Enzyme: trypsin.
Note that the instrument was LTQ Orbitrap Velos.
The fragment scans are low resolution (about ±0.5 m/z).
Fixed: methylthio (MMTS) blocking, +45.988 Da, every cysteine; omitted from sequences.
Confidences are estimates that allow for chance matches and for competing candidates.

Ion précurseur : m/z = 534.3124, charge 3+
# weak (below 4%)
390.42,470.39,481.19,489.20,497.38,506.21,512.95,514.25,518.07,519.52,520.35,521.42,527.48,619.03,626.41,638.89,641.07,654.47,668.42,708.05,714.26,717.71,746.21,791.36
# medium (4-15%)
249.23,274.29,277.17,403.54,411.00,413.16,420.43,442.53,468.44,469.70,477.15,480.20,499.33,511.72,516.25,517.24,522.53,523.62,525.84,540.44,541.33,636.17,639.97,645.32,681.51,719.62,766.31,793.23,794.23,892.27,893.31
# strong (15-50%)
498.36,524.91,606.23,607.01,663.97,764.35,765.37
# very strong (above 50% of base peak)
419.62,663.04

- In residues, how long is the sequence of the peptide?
  13 residues long.

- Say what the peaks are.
  498.36 y4; 626.41 y5 +K; 419.62 y7²⁺ +PN; 606.23 y10²⁺ +MKD; 663.04 y11²⁺ +I; 442.53 y11³⁺; 719.62 y12²⁺ +L; 277.17 b2 +YL; 764.35 b6; 249.23 a2; 499.33 y4 iso1; 765.37 b6 iso1

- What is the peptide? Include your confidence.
  YLIMKDPNKPLIR [high]

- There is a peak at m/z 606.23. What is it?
  At m/z 606.23: y10²⁺, corresponding to the last 10 residues (MKDPNKPLIR), charge 2+.

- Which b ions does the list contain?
  b2 and b6.

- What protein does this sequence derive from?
  Eukaryotic translation initiation factor 3 subunit D (BEMITA_LOCUS4364, A0A9P0C7N5), residues 517 to 529.

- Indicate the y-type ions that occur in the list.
  y4, y5, y7, y10, y11 and y12.